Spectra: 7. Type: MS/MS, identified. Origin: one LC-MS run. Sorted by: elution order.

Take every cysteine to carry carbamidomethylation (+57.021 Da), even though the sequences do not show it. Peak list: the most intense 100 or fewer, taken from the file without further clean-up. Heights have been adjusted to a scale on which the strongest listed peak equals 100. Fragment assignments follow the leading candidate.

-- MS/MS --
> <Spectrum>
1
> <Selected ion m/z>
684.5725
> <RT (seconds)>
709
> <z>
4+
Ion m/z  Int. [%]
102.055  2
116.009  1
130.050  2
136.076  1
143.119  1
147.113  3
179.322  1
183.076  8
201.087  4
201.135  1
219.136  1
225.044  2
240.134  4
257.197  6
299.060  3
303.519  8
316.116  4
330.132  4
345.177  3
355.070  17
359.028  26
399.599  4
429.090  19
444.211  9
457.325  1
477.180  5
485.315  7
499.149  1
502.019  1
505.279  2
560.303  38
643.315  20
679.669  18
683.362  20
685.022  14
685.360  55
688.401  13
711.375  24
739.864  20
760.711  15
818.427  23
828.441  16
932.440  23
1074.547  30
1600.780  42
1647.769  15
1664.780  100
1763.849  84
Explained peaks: 147.11 = y1, 560.30 = y5, 688.40 = y6, 1074.55 = y9, 739.86 = y12^2+, 1664.78 = y14, 1763.85 = y15, 130.05 = b1, 201.09 = b2, 330.13 = b3, 1600.78 = y14-CH4SO, 1647.77 = y14-NH3, 183.08 = b2-H2O, 102.06 = a1, 316.12 = internal AED, 444.21 = internal DEKA
Top candidate: (+42.01)-SAEDEKAQAVADEKM(+15.99)QEEKPNTTK
Est. probability: 90%
Also possible: none in contention
Chemical formula: C111H183N31O47S | Explained intensity: 52% | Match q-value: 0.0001 | Protein: DEK-C domain-containing protein (CHLRE_12g513150v5, A8JH97) | Location: 2-25 | Measured neutral mass: 2734.261 Da

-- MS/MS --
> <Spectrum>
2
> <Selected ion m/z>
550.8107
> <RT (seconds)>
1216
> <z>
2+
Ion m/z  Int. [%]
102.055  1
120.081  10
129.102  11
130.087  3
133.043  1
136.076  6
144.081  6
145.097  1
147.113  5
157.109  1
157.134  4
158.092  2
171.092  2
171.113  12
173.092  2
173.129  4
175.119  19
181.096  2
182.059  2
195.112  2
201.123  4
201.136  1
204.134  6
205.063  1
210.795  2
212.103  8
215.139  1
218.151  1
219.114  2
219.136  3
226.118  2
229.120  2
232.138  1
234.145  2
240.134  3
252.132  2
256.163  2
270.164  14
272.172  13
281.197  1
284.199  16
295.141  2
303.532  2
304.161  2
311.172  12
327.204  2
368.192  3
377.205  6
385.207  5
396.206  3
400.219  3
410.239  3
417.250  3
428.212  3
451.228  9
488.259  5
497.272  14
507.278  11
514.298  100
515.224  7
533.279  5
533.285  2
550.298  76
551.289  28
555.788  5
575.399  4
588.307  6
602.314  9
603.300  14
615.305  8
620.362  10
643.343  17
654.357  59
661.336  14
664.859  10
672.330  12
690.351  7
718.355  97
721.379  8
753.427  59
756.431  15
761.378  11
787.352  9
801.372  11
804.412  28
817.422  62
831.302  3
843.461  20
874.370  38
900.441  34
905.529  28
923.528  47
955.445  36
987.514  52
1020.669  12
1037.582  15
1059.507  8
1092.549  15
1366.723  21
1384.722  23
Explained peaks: 147.11 = y1, 204.13 = y2, 417.25 = y4, 514.30 = y5, 661.34 = y6, 718.36 = y7, 817.42 = y8, 171.11 = b2, 284.20 = b3, 129.10 = y1-H2O, 130.09 = y1-NH3, 400.22 = y4-NH3, 497.27 = y5-NH3, 654.36 = y7-CH4SO, 753.43 = y8-CH4SO, 923.53 = y10-CH4SO, 311.17 = internal PNV, 327.20 = internal GLVG, 368.19 = internal PNVG
Top candidate: IGLVGM(+15.99)PNVGK
Est. probability: 99%
Also possible: none in contention
Chemical formula: C48H85N13O14S | Explained intensity: 40% | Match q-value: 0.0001 | Protein: Obg-like ATPase 1 (CHLRE_02g104900v5, A8I495) | Location: 24-34 | Measured neutral mass: 1099.607 Da

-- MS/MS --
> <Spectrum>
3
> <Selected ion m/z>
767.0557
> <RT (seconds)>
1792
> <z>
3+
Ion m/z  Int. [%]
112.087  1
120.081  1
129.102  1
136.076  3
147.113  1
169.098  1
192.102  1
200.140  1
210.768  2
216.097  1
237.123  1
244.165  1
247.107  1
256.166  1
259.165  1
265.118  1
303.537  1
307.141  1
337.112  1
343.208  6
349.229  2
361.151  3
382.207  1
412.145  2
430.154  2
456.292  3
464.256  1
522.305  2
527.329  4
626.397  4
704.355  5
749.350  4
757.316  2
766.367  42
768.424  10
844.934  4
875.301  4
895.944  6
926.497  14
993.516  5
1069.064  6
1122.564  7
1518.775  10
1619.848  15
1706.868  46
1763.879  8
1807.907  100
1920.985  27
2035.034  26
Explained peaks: 522.31 = y10^2+, 1518.78 = y15, 1619.85 = y16, 1706.87 = y17, 1807.91 = y18, 1920.99 = y19, 2035.03 = y20, 265.12 = b2, 844.93 = y17-H2O^2+, 895.94 = y18-NH3^2+, 247.11 = b2-H2O, 361.15 = b3-H2O, 237.12 = a2, 216.10 = internal TN, 112.09 = imm(R-NH3), 136.08 = imm(Y)
Top candidate: YTNITSTSTASELEVGGSGLRR
Est. probability: 90%
Also possible: none in contention
Chemical formula: C95H159N29O37 | Explained intensity: 63% | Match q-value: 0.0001 | Protein: RNA helicase (CHLRE_06g306850v5, A0A2K3DRJ8) | Location: 202-223 | Measured neutral mass: 2298.145 Da

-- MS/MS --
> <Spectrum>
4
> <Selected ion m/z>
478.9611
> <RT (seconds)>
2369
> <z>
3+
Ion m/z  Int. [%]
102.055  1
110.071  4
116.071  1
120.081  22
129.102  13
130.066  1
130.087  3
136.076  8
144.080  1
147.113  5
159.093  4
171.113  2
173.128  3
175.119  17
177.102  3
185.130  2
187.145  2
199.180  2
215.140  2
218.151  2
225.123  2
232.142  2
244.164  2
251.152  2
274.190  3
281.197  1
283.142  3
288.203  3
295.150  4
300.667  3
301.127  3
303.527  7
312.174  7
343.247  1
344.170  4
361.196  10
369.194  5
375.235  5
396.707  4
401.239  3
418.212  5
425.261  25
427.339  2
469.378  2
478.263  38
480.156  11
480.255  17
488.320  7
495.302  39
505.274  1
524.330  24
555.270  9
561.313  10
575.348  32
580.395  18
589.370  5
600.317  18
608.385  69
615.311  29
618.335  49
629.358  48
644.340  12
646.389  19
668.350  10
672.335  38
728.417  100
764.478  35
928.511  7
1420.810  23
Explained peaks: 175.12 = y1, 312.17 = y2, 425.26 = y3, 524.33 = y4, 728.42 = y6, 495.30 = b5, 608.39 = b6, 764.48 = b8, 295.15 = y2-NH3, 580.40 = a6, 110.07 = imm(H), 120.08 = imm(F)
Top candidate: AARPVLVGFVLHR
Est. probability: 99%
Also possible: none in contention
Chemical formula: C67H111N21O14 | Explained intensity: 41% | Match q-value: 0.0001 | Protein: Uncharacterized protein (CHLRE_12g532100v5, A0A2K3D4W3) | Location: 259-271 | Measured neutral mass: 1433.861 Da

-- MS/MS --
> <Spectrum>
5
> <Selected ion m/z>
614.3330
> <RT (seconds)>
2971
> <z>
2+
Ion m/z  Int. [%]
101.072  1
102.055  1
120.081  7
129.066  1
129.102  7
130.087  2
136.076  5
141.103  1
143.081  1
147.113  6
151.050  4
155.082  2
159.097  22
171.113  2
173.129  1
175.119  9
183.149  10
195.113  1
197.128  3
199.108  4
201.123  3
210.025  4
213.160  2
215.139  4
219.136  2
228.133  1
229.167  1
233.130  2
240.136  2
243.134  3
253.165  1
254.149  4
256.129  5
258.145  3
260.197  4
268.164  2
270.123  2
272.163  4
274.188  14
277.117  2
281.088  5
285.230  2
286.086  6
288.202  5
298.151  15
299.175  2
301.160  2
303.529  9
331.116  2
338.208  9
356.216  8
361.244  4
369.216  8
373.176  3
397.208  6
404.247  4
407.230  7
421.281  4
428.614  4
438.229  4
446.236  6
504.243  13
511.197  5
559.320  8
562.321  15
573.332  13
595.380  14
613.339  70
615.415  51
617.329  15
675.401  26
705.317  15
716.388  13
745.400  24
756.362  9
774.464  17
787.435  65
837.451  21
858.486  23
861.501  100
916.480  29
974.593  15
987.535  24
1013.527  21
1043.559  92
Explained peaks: 175.12 = y1, 274.19 = y2, 504.24 = y4, 617.33 = y5, 716.39 = y6, 787.44 = y7, 916.48 = y8, 1013.53 = y9, 215.14 = b2, 197.13 = b2-H2O, 397.21 = internal PEAV, 102.06 = imm(E)
Top candidate: LTPEAVLDDVR
Est. probability: 99%
Also possible: none in contention
Chemical formula: C53H90N14O19 | Explained intensity: 20% | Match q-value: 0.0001 | Protein: Thioredoxin domain-containing protein (CHLRE_10g426400v5, A0A2K3D9J2) | Location: 144-154 | Measured neutral mass: 1226.651 Da

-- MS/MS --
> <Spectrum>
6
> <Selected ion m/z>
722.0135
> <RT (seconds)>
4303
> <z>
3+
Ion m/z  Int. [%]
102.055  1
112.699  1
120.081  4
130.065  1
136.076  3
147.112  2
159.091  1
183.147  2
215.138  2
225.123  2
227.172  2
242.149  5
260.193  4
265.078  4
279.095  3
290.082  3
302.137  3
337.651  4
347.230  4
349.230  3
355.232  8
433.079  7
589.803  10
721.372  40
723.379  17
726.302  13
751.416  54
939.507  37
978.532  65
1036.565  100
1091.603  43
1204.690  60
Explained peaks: 147.11 = y1, 260.19 = y2, 347.23 = y3, 751.42 = y7, 939.51 = y9, 1036.57 = y10, 726.30 = b6, 589.80 = y11-H2O^2+, 102.06 = imm(E), 120.08 = imm(F), 136.08 = imm(Y)
Top candidate: FTQDYAIECPSTGSLFSLK
Est. probability: 90%
Also possible: none in contention
Chemical formula: C97H146N22O32S | Explained intensity: 46% | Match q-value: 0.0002 | Protein: Uncharacterized protein (CHLRE_09g411200v5, A8J4Q7) | Location: 130-148 | Measured neutral mass: 2163.019 Da

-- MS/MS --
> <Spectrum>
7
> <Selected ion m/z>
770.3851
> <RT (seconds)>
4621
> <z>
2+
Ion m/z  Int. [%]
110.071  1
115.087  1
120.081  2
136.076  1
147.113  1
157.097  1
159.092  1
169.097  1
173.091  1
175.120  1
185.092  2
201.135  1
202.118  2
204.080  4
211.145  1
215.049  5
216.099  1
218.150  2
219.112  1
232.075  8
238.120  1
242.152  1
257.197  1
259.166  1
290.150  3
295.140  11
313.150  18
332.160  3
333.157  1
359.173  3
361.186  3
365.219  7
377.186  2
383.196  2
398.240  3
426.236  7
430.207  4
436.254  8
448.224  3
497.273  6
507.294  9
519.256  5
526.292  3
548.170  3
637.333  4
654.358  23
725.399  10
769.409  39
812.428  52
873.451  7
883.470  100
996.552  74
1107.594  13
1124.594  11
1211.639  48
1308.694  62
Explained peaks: 147.11 = y1, 218.15 = y2, 365.22 = y3, 436.25 = y4, 507.29 = y5, 654.36 = y6, 725.40 = y7, 812.43 = y8, 883.47 = y9, 996.55 = y10, 1124.59 = y11, 1211.64 = y12, 1308.69 = y13, 232.08 = b2, 637.33 = y6-NH3, 1107.59 = y11-NH3, 204.08 = a2, 157.10 = internal PS-CO, 185.09 = internal PS, 216.10 = internal SQ, 219.11 = internal AF, 242.15 = internal QL, 290.15 = internal AFA, 295.14 = internal PSQ-H2O, 313.15 = internal PSQ, 361.19 = internal AFAA, 426.24 = internal PSQL, 497.27 = internal PSQLA, 120.08 = imm(F)
Top candidate: ACPSQLASAFAAFAK
Est. probability: 99%
Also possible: none in contention
Chemical formula: C69H106N18O20S | Explained intensity: 84% | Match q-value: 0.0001 | Protein: Uncharacterized protein (CHLRE_07g338050v5, A8JCE9) | Location: 217-231 | Measured neutral mass: 1538.756 Da

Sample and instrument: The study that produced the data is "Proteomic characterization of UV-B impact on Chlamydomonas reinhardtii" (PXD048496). The origin of the sample is Chlamydomonas reinhardtii. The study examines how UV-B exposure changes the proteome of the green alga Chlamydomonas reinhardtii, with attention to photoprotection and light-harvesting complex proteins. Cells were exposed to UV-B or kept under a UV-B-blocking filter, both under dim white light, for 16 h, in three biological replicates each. The sample: material: cells, membrane-enriched pellet; treatment: control (UV-B blocked); time: 16 h; medium: High Salt Medium. For digestion, trypsin was used. The measurements were made on Q Exactive HF.